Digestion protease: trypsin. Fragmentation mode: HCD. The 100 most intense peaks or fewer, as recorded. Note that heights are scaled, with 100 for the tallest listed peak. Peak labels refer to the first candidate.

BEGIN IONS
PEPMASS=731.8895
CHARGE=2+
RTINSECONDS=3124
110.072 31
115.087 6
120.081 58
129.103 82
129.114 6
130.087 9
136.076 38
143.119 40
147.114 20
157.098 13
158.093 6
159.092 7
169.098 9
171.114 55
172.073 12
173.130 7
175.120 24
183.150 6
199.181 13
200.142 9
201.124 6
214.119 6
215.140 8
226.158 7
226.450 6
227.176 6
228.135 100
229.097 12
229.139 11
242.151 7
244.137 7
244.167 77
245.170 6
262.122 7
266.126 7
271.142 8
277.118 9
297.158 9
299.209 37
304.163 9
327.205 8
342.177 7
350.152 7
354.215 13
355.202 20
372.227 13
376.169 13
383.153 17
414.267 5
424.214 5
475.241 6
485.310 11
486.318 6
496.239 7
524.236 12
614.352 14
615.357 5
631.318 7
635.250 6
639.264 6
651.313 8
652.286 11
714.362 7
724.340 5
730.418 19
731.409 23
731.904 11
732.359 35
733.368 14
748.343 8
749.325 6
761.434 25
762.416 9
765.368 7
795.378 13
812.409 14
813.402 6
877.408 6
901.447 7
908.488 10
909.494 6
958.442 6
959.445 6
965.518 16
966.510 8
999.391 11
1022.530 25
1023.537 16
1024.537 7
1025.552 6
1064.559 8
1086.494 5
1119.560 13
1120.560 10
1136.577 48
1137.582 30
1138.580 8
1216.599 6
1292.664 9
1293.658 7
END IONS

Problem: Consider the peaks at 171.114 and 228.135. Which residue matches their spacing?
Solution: The two peaks differ by 57.021; this matches glycine (G), residue mass 57.021.

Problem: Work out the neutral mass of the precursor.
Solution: The expression (m/z − 1.00728) × 2 evaluates to 1461.764 Da.

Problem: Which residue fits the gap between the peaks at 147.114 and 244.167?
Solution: Taking the difference yields 97.053, in agreement with proline (P), residue mass 97.053.

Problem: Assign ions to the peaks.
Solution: 147.114 is y1 +K; 244.167 is y2 +P; 372.227 is y3 +Q; 485.310 is y4 +L; 614.352 is y5 +E; 908.488 is y7 +FF; 965.518 is y8 +G; 1022.530 is y9 +G; 1136.577 is y10 +N; 1292.664 is y12 +GV; 171.114 is b2 +VA; 228.135 is b3 +G; 327.205 is b4 +V; 129.103 is y1-H2O; 130.087 is y1-NH3; 226.158 is y2-H2O; 354.215 is y3-H2O; 355.202 is y3-NH3; 1119.560 is y10-NH3; 143.119 is a2; 200.142 is a3; 299.209 is a4; 157.098 is int(GV); 172.073 is int(NG); 214.119 is int(VN); 229.097 is int(NGG); 242.151 is int(LQ); 262.122 is int(GGF); 271.142 is int(GVN); 277.118 is int(FE); 342.177 is int(AGVN); 120.081 is imm. F; 229.139 is b3 13C; 245.170 is y2 13C; 486.318 is y4 13C; 615.357 is y5 13C; 909.494 is y7 13C; 1023.537 is y9 13C; 1024.537 is y9 13C2; 1120.560 is y10-NH3 13C; 1137.582 is y10 13C; 1138.580 is y10 13C2; 1293.658 is y12 13C

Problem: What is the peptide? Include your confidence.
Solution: VAGVNGGFFELQPK [99%]

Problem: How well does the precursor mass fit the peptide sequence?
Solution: Calculation gives m/z 731.8881, hence an error of +1.9 ppm.

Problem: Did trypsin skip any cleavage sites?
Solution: No, none.